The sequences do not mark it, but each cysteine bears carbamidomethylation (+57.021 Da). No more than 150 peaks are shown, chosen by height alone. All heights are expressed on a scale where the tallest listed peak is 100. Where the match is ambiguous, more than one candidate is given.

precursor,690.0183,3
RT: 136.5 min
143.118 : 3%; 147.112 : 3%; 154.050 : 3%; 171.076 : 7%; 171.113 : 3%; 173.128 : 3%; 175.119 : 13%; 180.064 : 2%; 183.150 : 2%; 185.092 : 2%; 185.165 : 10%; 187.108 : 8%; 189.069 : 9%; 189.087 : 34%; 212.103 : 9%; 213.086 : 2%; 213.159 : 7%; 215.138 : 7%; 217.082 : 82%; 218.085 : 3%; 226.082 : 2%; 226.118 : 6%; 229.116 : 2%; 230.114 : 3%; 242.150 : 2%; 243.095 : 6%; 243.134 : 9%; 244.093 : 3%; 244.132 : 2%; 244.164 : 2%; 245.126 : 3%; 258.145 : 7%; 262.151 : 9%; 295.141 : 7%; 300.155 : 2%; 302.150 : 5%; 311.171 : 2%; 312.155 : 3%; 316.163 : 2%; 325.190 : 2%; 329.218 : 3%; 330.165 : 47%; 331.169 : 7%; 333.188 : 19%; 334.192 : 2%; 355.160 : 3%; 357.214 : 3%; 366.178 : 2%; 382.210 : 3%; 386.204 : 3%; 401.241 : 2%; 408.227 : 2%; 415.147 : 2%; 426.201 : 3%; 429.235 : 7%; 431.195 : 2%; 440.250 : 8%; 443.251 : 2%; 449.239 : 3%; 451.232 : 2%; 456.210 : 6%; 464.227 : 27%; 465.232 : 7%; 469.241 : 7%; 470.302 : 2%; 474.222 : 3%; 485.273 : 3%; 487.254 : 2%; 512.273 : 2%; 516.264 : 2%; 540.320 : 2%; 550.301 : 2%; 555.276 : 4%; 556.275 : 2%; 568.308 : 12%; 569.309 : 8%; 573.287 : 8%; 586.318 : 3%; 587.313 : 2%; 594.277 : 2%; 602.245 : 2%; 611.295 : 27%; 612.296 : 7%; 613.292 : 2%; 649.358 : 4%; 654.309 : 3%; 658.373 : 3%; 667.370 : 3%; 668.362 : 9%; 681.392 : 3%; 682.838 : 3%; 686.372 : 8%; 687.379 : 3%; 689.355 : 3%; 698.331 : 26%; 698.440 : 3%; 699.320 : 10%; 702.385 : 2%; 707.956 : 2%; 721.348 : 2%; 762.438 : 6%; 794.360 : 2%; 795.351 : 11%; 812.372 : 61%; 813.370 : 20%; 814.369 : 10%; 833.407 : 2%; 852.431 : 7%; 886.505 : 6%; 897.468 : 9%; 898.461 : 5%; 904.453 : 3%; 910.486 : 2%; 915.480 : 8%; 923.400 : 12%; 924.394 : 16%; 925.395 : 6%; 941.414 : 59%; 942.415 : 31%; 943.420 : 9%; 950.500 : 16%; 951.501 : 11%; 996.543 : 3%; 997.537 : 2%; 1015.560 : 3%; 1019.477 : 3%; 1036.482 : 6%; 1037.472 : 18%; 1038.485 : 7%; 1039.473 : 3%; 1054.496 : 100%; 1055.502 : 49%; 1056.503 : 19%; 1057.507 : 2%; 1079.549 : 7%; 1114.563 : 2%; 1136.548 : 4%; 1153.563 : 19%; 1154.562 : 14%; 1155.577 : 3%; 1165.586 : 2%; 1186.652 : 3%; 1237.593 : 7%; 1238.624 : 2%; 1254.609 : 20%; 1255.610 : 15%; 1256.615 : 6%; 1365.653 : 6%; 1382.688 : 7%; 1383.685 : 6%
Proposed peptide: SEIVSGIQTVLENSFMASR
Match probability: 99%
Error: +1.2 ppm
Explained intensity: 76%
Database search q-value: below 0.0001
Source protein: Putative UDP-N-acetylglucosamine-2-epimerase NeuC (neuC, Q6MMF3)
Position in protein: 333-351
Observed mass: 2067.033 Da
Order taken from the database: S1-E2
Peak labels:
- 143.118: int GI-CO
- 171.113: int GI
- 175.119: y1
- 185.165: int IV-CO
- 187.108: int VS
- 189.087: a2
- 212.103: int QT-H2O
- 213.159: int IV
- 215.138: int EI-CO
- 217.082: b2
- 218.085: b2 M+1
- 226.082: int EN-H2O
- 230.114: int QT
- 242.150: int IQ
- 243.134: int EI
- 244.093: int EN
- 245.126: y2-NH3
- 258.145: int SGI
- 262.151: y2
- 312.155: b3-H2O
- 316.163: y3-NH3
- 330.165: b3
- 331.169: b3 M+1
- 333.188: y3
- 334.192: y3 M+1
- 357.214: int IVSG
- 386.204: int SGIQ
- 401.241: a4
- 429.235: b4
- 443.251: int TVLE
- 464.227: y4
- 465.232: y4 M+1
- 516.264: b5
- 555.276: b6-H2O
- 556.275: b6-H2O M+1
- 573.287: b6
- 611.295: y5
- 612.296: y5 M+1
- 658.373: a7
- 668.362: b7-H2O
- 682.838: y12-H2O++
- 686.372: b7
- 687.379: b7 M+1
- 698.331: y6
- 794.360: y7-H2O
- 795.351: y7-NH3
- 812.372: y7
- 813.370: y7 M+1
- 814.369: y7 M+2
- 897.468: b9-H2O
- 915.480: b9
- 923.400: y8-H2O
- 924.394: y8-NH3
- 925.395: y8-NH3 M+1
- 941.414: y8
- 942.415: y8 M+1
- 943.420: y8 M+2
- 996.543: b10-H2O
- 1036.482: y9-H2O
- 1037.472: y9-NH3
- 1054.496: y9
- 1055.502: y9 M+1
- 1056.503: y9 M+2
- 1057.507: y9 M+3
- 1136.548: y10-NH3
- 1153.563: y10
- 1154.562: y10 M+1
- 1237.593: y11-NH3
- 1254.609: y11
- 1255.610: y11 M+1
- 1256.615: y11 M+2
- 1365.653: y12-NH3

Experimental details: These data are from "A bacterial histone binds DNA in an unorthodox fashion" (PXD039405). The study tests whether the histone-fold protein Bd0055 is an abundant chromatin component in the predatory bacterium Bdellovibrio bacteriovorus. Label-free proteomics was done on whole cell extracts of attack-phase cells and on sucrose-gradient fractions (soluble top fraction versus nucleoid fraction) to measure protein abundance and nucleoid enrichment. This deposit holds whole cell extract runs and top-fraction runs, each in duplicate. Conditions of this sample: organism: Bdellovibrio bacteriovorus; material: cells; extract: whole cell extract; method: Q Exactive, HCD, 120 min gradient. Proteins were digested with trypsin. Which fragmentation method? HCD.